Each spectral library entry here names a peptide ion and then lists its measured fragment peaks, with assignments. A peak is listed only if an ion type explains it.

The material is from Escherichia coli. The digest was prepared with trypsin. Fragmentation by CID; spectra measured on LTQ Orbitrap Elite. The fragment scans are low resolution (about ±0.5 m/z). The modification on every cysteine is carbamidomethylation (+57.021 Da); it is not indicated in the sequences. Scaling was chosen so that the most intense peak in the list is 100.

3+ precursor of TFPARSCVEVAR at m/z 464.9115
174.93	8	y1
287.03	13	b5++ or y5++
345.07	58	y3
410.83	10	y7++ or b7++
451.10	22	b8-H2O++
458.84	24	p-H2O+++
474.12	100	y4
475.09	14	y4 iso1
515.74	11	b9-H2O++ or y9-NH3++
524.76	33	b9++
573.19	17	y5 or b5
660.25	4	b6
820.20	11	b7 or y7
919.29	3	b8
Chance of being right: 0.90